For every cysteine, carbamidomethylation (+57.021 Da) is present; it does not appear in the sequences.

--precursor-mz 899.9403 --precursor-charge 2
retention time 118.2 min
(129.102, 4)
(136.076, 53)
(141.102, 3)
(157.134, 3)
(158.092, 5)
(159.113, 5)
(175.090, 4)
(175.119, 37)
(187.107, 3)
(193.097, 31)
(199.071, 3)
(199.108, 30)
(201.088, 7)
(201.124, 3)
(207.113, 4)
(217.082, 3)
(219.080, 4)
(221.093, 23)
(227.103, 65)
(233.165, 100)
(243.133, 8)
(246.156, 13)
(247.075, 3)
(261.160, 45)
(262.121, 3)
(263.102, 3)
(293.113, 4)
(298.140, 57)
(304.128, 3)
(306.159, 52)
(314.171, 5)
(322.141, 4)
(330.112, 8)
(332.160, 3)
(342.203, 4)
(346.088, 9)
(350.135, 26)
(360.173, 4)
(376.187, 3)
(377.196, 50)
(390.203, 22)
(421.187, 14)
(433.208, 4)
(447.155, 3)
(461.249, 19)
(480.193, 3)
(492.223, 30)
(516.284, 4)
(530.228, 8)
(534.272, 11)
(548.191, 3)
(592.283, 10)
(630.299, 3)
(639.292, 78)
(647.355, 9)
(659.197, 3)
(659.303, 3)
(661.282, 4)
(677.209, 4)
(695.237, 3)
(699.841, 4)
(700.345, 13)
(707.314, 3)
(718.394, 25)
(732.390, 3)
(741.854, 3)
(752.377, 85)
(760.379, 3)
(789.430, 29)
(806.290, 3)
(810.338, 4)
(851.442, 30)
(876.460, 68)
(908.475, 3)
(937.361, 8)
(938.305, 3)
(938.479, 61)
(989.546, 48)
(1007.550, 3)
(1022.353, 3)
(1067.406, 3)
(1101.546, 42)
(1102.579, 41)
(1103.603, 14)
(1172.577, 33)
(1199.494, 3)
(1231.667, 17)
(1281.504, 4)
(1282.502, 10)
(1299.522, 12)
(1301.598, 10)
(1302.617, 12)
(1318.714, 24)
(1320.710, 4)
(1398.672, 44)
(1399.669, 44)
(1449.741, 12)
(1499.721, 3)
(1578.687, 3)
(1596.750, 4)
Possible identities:
1) GYEMSELLSAALLDMR (confidence 99%)
PTMs: none
Chemical formula: C77H127N19O26S2
Monoisotopic mass: 1797.8641 Da
Precursor mass error: +1.1 ppm
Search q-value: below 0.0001
Protein: Dipeptidyl carboxypeptidase (dcp, P24171)
Position in protein: 545-560
Taxon: Escherichia coli
Neutral mass: 1797.866 Da
Assignments:
175.119  y1
306.159  y2
421.187  y3
534.272  y4
647.355  y5
718.394  y6
789.430  y7
876.460  y8
989.546  y9
1231.667  y11
1318.714  y12
1449.741  y13
221.093  b2
350.135  b3
810.338  b7
158.092  y1-17
193.097  a2
322.141  a3
342.203  int. LLD
136.076  immonium Y
Another precursor seems to contribute: FIEAMDDDFNTPEAYSVLFDMAR, 3+, precursor 899.73. Ions: y2 246.156, b2 261.160, y3 377.196, b3 390.203, y4 492.223, b5 592.283, y5 639.292, y6 752.377, y7 851.442, b8 937.361, y8 938.479, y9 1101.546, y10 1172.577, b11 1299.522, y12 1398.672, y13 1499.721

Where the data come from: The sample comes from Escherichia coli. Conditions of this sample: strain: K-12; material: cell pellet; medium: M9 minimal medium with glucose. Protease for the digest: trypsin. The spectra come from Q Exactive Plus, and fragmentation was by HCD.